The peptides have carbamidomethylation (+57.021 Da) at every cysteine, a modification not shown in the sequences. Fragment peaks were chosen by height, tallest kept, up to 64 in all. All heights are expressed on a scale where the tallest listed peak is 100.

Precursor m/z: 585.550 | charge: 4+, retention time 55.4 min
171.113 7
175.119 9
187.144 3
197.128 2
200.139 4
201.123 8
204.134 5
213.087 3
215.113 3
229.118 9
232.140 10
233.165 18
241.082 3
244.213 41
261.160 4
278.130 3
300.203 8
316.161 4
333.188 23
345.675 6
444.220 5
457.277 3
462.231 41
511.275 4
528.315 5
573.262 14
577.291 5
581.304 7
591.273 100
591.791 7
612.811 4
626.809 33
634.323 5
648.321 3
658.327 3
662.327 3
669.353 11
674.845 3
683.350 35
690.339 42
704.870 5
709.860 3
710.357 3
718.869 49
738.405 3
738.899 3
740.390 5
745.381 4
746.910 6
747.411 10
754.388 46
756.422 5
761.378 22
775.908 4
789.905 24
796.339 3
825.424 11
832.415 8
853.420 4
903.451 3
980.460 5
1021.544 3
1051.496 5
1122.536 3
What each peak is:
* 171.113 = int. VA
* 175.119 = y1
* 200.139 = b2
* 201.123 = int. LD-CO
* 215.113 = y2-NH3
* 229.118 = int. LD
* 232.140 = y2
* 316.161 = y3-NH3
* 333.188 = y3
* 345.675 = y6^2+
* 444.220 = y4-H2O
* 457.277 = b5
* 462.231 = y4
* 511.275 = b10^2+
* 528.315 = b6
* 573.262 = y5-H2O
* 591.273 = y5
* 626.809 = b12^2+
* 683.350 = b13^2+
* 690.339 = y6
* 709.860 = b14-H2O^2+
* 710.357 = b14-NH3^2+
* 718.869 = b14^2+
* 745.381 = b15-H2O^2+
* 754.388 = b15^2+
* 756.422 = b8
* 761.378 = y7
* 789.905 = b16^2+
* 825.424 = b17^2+
* 832.415 = y8
* 903.451 = y9
* 1021.544 = b10
Peptide: KASVAALDQHCALAAAAVEETGR 99%
Chemical formula: C97H163N31O34S
Intensity explained: 73%
Bond coverage: 16 of 22
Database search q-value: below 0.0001
Neutral mass: 2338.171 Da

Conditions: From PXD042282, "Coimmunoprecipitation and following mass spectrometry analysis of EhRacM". Sample origin: Entamoeba histolytica HM-1:IMSS. Experimental condition: strain: HM-1:IMSS; material: trophozoites; genotype: empty vector (pEhEx-HA mock); treatment: DSP crosslinking; medium: BIS medium; extract: anti-HA co-immunoprecipitation eluate. The sample was digested using trypsin. The mass spectrometer was Orbitrap Fusion Lumos.